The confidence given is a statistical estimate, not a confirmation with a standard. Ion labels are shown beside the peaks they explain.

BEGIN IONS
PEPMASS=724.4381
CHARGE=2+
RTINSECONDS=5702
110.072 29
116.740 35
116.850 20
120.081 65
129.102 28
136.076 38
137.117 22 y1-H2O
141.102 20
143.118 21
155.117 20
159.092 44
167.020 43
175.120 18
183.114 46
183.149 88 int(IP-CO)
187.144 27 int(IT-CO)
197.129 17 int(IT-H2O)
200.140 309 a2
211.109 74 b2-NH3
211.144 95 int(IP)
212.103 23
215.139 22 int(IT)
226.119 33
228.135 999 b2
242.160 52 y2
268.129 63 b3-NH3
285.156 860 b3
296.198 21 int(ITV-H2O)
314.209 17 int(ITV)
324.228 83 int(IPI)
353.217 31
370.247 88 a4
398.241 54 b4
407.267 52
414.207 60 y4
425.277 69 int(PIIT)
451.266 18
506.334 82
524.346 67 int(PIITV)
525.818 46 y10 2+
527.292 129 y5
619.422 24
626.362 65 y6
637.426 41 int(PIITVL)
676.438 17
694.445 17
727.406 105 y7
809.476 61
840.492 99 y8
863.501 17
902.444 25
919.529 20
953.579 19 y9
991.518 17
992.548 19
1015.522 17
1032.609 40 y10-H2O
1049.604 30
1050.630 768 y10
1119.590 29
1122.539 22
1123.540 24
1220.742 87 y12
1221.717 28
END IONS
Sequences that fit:
#1 NLGIPIITVLGDSK[Label:13C(6)15N(2)] (prob. 99%)
Calculated monoisotopic mass: 1446.8537 Da
Precursor mass error: +5.5 ppm
Share of listed intensity explained: 81%
Bond coverage: 10 of 13
From protein: Cytoskeleton-associated protein 5 (CKAP5, Q14008)
Residues: 941-954
Taxon: Homo sapiens
Neutral mass: 1446.862 Da
Residues the ladder does not order: N1-L2, G11-D12, S13-K14

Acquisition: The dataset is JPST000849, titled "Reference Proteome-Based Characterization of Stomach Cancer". Source organism: Homo sapiens. Recorded for this sample: strain: SNU-1; material: cells; health: stomach cancer; fraction: fraction 7. Protease for the digest: trypsin. Mass spectrometer: Q Exactive. Fragmentation method: HCD.